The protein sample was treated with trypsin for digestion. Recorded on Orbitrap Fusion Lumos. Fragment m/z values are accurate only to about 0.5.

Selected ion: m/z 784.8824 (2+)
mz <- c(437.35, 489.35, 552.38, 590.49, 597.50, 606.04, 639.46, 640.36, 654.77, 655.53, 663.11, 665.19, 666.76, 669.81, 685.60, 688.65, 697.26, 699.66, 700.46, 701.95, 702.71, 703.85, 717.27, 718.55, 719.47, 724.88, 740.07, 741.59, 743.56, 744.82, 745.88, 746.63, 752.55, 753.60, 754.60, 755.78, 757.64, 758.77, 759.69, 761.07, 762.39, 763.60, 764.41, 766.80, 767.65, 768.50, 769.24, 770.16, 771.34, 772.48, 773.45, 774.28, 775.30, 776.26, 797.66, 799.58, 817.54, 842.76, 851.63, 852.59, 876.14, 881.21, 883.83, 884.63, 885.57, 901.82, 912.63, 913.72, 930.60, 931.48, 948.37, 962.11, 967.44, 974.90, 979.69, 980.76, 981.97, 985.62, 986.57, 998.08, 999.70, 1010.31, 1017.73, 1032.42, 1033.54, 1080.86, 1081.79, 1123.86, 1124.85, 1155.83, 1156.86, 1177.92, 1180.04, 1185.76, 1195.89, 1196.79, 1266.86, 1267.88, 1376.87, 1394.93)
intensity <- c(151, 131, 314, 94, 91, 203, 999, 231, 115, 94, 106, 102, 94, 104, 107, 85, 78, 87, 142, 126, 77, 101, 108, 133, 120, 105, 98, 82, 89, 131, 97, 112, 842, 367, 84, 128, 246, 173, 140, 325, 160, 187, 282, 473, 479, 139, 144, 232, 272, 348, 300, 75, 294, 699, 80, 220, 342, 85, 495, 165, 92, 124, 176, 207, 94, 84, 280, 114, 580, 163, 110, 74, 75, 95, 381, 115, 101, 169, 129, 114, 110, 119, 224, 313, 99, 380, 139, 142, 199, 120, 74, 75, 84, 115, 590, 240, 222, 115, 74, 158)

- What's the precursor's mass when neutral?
  The calculation (m/z − 1.00728) × 2 returns 1567.750 Da.

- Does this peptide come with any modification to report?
  No.

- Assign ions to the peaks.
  {"639.46": "y5", "752.55": "y6", "776.26": "parent-H2O(2+)", "1195.89": "y10", "930.60": "b10", "851.63": "y7", "979.69": "y8", "1080.86": "y9", "753.60": "y6 isotope", "817.54": "b9", "552.38": "y4", "912.63": "b10-H2O", "1196.79": "y10 isotope", "640.36": "y5 isotope", "1017.73": "b11", "1266.86": "y11", "799.58": "b9-H2O", "852.59": "y7 isotope", "931.48": "b10 isotope", "437.35": "y3", "700.46": "b8-H2O", "1081.79": "y9 isotope", "718.55": "b8", "489.35": "b6", "980.76": "y8 isotope", "1267.88": "y11 isotope", "913.72": "b10-H2O isotope", "999.70": "b11-H2O", "590.49": "b7", "741.59": "y14(2+)", "1177.92": "y10-H2O", "1376.87": "b14-H2O"}

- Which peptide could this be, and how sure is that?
  SGSAADTQVISDYVR (0.99)

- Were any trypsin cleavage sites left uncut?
  There are none.

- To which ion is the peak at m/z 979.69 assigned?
  mz=979.69; ion=y8; description=the last 8 residues (QVISDYVR), charge 1+

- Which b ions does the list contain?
  b6, b7, b8, b9, b10 and b11.

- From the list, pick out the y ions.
  y3, y4, y5, y6, y7, y8, y9, y10, y11 and y14.